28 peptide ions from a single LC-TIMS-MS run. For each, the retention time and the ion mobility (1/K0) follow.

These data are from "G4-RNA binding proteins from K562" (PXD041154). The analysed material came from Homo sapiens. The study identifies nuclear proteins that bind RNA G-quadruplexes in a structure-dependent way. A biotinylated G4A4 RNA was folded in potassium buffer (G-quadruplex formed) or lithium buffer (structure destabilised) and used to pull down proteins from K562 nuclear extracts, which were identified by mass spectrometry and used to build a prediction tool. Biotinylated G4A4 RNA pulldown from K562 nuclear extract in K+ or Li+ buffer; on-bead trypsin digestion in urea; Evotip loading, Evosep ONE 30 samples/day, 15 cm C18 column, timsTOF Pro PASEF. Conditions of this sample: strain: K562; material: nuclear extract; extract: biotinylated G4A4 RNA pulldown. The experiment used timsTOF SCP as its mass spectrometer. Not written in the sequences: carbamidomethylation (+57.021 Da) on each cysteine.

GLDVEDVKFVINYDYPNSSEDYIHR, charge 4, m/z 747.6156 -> 1/K0 0.963, RT 34.8 min
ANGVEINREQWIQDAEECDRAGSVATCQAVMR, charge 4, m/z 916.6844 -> 1/K0 1.074, RT 28.7 min
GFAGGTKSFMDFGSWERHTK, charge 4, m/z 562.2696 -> 1/K0 0.808, RT 27.7 min
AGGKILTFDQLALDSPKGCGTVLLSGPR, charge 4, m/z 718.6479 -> 1/K0 0.994, RT 32.5 min
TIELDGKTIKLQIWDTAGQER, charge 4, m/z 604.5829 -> 1/K0 0.879, RT 31.7 min
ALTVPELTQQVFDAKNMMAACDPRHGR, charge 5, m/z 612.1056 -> 1/K0 0.837, RT 35.0 min
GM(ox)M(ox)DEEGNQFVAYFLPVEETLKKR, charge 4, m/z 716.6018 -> 1/K0 0.903, RT 39.2 min
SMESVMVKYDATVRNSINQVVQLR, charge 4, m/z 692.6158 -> 1/K0 0.898, RT 40.1 min
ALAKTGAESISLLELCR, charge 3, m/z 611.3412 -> 1/K0 0.949, RT 29.5 min
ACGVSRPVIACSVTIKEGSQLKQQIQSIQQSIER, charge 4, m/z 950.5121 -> 1/K0 1.115, RT 33.4 min
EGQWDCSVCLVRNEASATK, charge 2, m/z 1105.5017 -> 1/K0 1.234, RT 25.2 min
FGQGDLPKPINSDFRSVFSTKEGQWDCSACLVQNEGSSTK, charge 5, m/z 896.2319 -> 1/K0 1.013, RT 32.1 min
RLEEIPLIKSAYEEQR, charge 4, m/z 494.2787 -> 1/K0 0.802, RT 24.7 min
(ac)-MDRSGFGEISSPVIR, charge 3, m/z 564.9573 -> 1/K0 0.861, RT 31.0 min
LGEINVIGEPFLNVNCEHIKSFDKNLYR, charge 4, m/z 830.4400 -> 1/K0 1.019, RT 33.8 min
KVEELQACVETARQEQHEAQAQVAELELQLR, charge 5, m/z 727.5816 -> 1/K0 0.959, RT 34.4 min
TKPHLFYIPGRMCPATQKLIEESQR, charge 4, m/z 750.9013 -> 1/K0 0.961, RT 26.0 min
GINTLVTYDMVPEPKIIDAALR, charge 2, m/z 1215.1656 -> 1/K0 1.360, RT 38.9 min
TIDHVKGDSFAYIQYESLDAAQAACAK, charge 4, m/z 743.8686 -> 1/K0 0.985, RT 29.4 min
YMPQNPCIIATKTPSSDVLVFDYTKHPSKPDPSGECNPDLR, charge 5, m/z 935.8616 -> 1/K0 1.056, RT 27.3 min
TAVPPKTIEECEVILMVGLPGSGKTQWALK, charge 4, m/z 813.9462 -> 1/K0 1.093, RT 37.6 min
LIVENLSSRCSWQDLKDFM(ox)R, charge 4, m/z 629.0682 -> 1/K0 0.862, RT 32.4 min
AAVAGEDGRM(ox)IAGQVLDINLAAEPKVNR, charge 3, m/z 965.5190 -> 1/K0 1.131, RT 29.7 min
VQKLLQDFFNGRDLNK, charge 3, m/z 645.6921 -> 1/K0 0.870, RT 29.9 min
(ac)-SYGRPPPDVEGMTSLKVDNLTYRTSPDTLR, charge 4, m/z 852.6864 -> 1/K0 1.056, RT 29.5 min
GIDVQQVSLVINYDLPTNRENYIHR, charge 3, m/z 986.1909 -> 1/K0 1.052, RT 34.4 min
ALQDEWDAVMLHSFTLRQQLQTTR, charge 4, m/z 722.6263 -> 1/K0 0.923, RT 40.3 min
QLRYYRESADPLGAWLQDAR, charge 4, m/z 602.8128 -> 1/K0 0.903, RT 32.2 min